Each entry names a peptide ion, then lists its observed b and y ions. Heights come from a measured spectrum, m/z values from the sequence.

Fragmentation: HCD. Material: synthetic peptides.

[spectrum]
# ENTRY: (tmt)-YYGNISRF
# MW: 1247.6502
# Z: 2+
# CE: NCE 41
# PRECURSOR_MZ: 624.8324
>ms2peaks
m=166.086 h=6 = y1
m=322.187 h=7 = y2
m=393.234 h=43 = b1
m=409.219 h=7 = y3
m=522.303 h=4 = y4
m=542.293 h=9 = b7++
m=556.297 h=22 = b2
m=613.318 h=36 = b3
m=636.346 h=2 = y5
m=693.368 h=10 = y6
m=727.361 h=100 = b4
m=840.445 h=16 = b5
m=856.431 h=19 = y7
m=927.477 h=15 = b6

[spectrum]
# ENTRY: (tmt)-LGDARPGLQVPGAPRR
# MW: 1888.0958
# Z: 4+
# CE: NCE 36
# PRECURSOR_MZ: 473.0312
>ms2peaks
m=175.119 h=25 = y1
m=214.640 h=5 = y3++
m=250.159 h=2 = y4++
m=327.196 h=43 = y6++
m=331.220 h=1 = y2
m=343.254 h=7 = b1
m=371.724 h=12 = b5++
m=376.730 h=5 = y7++
m=383.228 h=8 = y11+++
m=400.276 h=5 = b2
m=428.273 h=9 = y3
m=435.262 h=1 = y12+++
m=440.759 h=4 = y8++
m=448.761 h=12 = b7++
m=458.941 h=93 = y13+++
m=497.283 h=15 = y14+++
m=499.310 h=2 = y4
m=505.303 h=28 = b8++
m=515.303 h=100 = b3
m=525.812 h=10 = y10++
m=556.331 h=13 = y5
m=569.333 h=43 = b9++
m=572.335 h=3 = b15+++
m=574.338 h=34 = y11++
m=586.340 h=6 = b4
m=618.867 h=8 = b10++
m=653.384 h=43 = y6
m=667.393 h=1 = b11++
m=687.907 h=2 = y13++
m=695.904 h=5 = b12++
m=731.422 h=2 = b13++
m=752.453 h=3 = y7
m=773.932 h=3 = y15++
m=880.511 h=2 = y8
m=993.595 h=1 = y9
m=1137.658 h=1 = b9

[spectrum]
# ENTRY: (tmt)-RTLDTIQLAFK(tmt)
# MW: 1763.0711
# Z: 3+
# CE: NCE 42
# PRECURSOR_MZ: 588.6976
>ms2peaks
m=193.639 h=1 = b1++
m=244.163 h=5 = b2++
m=262.176 h=2 = y2++
m=300.705 h=2 = b3++
m=358.219 h=100 = b4++
m=376.276 h=56 = y1
m=386.271 h=3 = b1
m=408.742 h=31 = b5++
m=465.285 h=18 = b6++
m=487.319 h=2 = b2
m=523.344 h=56 = y2
m=525.331 h=1 = y7++
m=529.314 h=53 = b7++
m=585.856 h=7 = b8++
m=594.381 h=61 = y3
m=600.403 h=2 = b3
m=621.374 h=2 = b9++
m=707.465 h=27 = y4
m=715.430 h=25 = b4
m=816.478 h=15 = b5
m=835.524 h=8 = y5
m=929.562 h=10 = b6
m=1049.656 h=1 = y7
m=1057.620 h=9 = b7

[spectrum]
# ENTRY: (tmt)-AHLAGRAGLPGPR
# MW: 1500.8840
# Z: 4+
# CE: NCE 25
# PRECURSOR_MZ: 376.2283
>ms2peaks
m=175.119 h=3 = y1
m=213.627 h=20 = y4++
m=219.637 h=20 = b2++
m=272.172 h=3 = y2
m=276.179 h=6 = b3++
m=301.207 h=13 = b1
m=311.697 h=2 = b4++
m=321.861 h=4 = b8+++
m=329.193 h=10 = y3
m=355.549 h=2 = y11+++
m=359.556 h=5 = b9+++
m=401.235 h=2 = y12+++
m=410.914 h=3 = b11+++
m=426.246 h=24 = y4
m=438.266 h=56 = b2
m=440.759 h=22 = y9++
m=476.278 h=100 = y10++
m=482.288 h=12 = b8++
m=532.820 h=38 = y11++
m=538.830 h=19 = b9++
m=539.330 h=12 = y5
m=596.352 h=2 = y6
m=615.867 h=2 = b11++
m=667.389 h=3 = y7

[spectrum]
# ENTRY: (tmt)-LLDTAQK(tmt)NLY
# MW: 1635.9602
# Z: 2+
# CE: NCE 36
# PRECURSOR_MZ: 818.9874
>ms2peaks
m=343.254 h=67 = b1
m=456.338 h=20 = b2
m=571.365 h=100 = b3
m=614.887 h=16 = b7++
m=671.908 h=66 = b8++
m=672.413 h=60 = b4
m=728.450 h=28 = b9++
m=743.450 h=21 = b5
m=766.466 h=27 = y4
m=871.509 h=28 = b6
m=894.525 h=21 = y5
m=965.562 h=26 = y6
m=1066.609 h=59 = y7
m=1181.636 h=27 = y8
m=1294.720 h=54 = y9

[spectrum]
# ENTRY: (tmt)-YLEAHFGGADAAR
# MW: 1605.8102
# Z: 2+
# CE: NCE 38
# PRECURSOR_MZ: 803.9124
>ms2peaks
m=175.119 h=77 = y1
m=246.156 h=28 = y2
m=317.193 h=100 = y3
m=393.234 h=68 = b1
m=506.318 h=33 = b2
m=552.787 h=9 = b8++
m=617.300 h=20 = y7
m=635.360 h=52 = b3
m=645.819 h=36 = b10++
m=681.338 h=10 = b11++
m=706.397 h=53 = b4
m=716.857 h=8 = b12++
m=764.369 h=20 = y8
m=843.456 h=27 = b5
m=901.427 h=22 = y9
m=972.465 h=38 = y10
m=1101.507 h=16 = y11
m=1214.591 h=14 = y12
m=1432.706 h=9 = b12

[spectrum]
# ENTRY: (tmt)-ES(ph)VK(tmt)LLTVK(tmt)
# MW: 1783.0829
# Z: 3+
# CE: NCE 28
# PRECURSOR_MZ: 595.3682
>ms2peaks
m=359.213 h=15 = b1
m=376.276 h=23 = y1
m=475.344 h=14 = y2
m=491.772 h=49 = b4++
m=526.211 h=18 = b2
m=548.314 h=54 = b5++
m=576.392 h=47 = y3
m=580.413 h=48 = y6++
m=604.856 h=63 = b6++
m=629.947 h=100 = y7++
m=655.380 h=4 = b7++
m=689.476 h=27 = y4
m=704.914 h=6 = b8++
m=713.446 h=9 = y8++
m=802.560 h=14 = y5

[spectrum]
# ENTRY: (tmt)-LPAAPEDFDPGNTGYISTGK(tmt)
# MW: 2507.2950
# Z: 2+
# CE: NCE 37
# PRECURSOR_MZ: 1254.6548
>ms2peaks
m=343.254 h=100 = b1
m=376.276 h=13 = y1
m=433.297 h=24 = y2
m=440.307 h=10 = b2
m=511.344 h=41 = b3
m=534.345 h=19 = y3
m=582.381 h=48 = b4
m=621.377 h=45 = y4
m=662.359 h=4 = y11++
m=734.461 h=18 = y5
m=808.477 h=3 = b6
m=897.524 h=6 = y6
m=923.504 h=12 = b7
m=954.546 h=13 = y7
m=963.968 h=1 = y16++
m=1055.593 h=9 = y8
m=1070.572 h=2 = b8
m=1083.531 h=1 = y19++
m=1169.636 h=4 = y9
m=1185.599 h=18 = b9
m=1226.658 h=4 = y10
m=1323.711 h=49 = y11
m=1438.738 h=2 = y12
m=1585.806 h=2 = y13

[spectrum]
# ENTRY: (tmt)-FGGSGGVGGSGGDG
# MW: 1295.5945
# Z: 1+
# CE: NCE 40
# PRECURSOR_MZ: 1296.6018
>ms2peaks
m=191.066 h=6 = y2
m=248.088 h=2 = y3
m=305.109 h=3 = y4
m=377.239 h=76 = b1
m=392.141 h=3 = y5
m=434.260 h=52 = b2
m=491.282 h=48 = b3
m=506.184 h=3 = y7
m=578.314 h=42 = b4
m=635.335 h=64 = b5
m=692.357 h=100 = b6
m=791.425 h=13 = b7
m=848.446 h=14 = b8
m=905.468 h=9 = b9
m=992.500 h=2 = b10
m=1221.570 h=2 = b13